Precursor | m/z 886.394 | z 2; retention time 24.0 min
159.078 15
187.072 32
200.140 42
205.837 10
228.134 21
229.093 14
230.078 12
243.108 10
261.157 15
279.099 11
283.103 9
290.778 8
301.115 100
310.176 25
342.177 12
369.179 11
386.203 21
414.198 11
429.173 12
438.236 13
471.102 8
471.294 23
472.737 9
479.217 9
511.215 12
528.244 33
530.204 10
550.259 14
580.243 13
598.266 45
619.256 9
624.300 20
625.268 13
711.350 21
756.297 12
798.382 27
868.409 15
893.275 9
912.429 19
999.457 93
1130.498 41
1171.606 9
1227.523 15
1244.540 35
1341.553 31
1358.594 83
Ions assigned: 310.18 [y2], 438.24 [y3], 598.27 [y4], 711.35 [y5], 798.38 [y6], 912.43 [y7], 999.46 [y8], 1130.50 [y9], 1244.54 [y10], 1358.59 [y11], 187.07 [b2], 301.12 [b3], 414.20 [b4], 528.24 [b5], 1227.52 [y10-NH3], 1341.55 [y11-NH3], 283.10 [b3-H2O], 511.22 [b5-NH3], 756.30 [b7-NH3], 159.08 [a2], 386.20 [a4], 200.14 [internal-NI-CO], 228.13 [internal-NI], 229.09 [internal-NN], 342.18 [internal-NIN]
Call: GENINNMSNSLC[+57.0215]QYK (99%)
Elemental formula: C71H114N22O27S2 | Calculated monoisotopic mass: 1770.7665 Da | Observed mass: 1770.773 Da | Order not shown by the fragments: G1-E2, Y14-K15

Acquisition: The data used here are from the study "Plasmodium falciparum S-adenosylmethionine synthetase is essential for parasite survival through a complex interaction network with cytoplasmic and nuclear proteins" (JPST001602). The sample: organism: Plasmodium falciparum; strain: NF54; extract: streptavidin pull-down of biotinylated proteins; method: nanoLC-MS/MS Orbitrap Exploris 480 DDA positive mode. Protein cleavage by trypsin. Fragment ions were generated by HCD.